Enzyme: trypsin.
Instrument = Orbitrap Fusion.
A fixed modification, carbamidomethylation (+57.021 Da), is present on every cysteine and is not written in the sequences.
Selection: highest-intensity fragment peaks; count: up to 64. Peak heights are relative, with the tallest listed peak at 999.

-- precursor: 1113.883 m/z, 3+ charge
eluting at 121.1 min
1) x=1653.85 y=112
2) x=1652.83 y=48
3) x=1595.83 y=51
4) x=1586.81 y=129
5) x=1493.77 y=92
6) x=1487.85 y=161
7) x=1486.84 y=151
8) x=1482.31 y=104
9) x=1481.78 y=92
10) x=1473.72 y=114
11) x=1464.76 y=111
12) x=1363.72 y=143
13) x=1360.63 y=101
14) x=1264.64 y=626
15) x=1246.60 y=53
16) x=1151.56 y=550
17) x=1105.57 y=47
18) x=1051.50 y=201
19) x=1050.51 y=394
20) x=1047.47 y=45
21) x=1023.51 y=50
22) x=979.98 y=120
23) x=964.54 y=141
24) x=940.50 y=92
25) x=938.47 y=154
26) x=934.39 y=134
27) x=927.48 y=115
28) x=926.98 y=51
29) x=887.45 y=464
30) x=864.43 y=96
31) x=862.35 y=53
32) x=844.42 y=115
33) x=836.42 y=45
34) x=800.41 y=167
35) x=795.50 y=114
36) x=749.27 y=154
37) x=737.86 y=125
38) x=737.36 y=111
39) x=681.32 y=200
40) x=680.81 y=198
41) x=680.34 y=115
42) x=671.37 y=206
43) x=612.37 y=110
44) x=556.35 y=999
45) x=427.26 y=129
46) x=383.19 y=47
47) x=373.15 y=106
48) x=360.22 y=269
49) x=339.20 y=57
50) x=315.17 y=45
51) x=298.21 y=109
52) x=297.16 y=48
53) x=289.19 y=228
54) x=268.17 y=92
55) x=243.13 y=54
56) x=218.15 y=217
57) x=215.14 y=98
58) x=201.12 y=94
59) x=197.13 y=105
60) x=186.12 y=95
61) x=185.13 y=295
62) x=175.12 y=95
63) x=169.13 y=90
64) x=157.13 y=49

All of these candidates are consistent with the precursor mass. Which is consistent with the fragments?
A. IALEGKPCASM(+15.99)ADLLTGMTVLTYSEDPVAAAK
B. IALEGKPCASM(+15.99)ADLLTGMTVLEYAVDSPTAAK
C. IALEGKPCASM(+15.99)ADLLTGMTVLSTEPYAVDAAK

(A)
Matched b and y ion counts: 26 for A, 20 for B and 20 for C.

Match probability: 99%
Fragment ions: {"a2": 157.13, "int(PV-CO)": 169.13, "b2": 185.13, "int(GK)": 186.12, "int(PV)": 197.13, "y2-NH3": 201.12, "int(LT)": 215.14, "y2": 218.15, "int(LE)": 243.13, "int(PVA)": 268.17, "y3": 289.19, "int(EGK-H2O)": 297.16, "b3": 298.21, "int(EGK)": 315.17, "int(PVAA)": 339.20, "y4": 360.22, "int(DPVA)": 383.19, "b4": 427.26, "y6": 556.35, "b6": 612.37, "y7": 671.37, "b13^2": 680.81, "b13^2 isotope": 681.32, "b14^2": 737.36, "b14^2 isotope": 737.86, "y8": 800.41, "b16^2": 844.42, "b17-NH3^2": 864.43, "y9": 887.45, "b18^2": 938.47, "b9": 940.50, "b19-H2O^2": 979.98, "y10": 1050.51, "y11": 1151.56, "y12": 1264.64, "b13": 1360.63, "y13": 1363.72, "y14": 1464.76, "b14": 1473.72, "b15": 1586.81, "y15": 1595.83, "y16": 1652.83}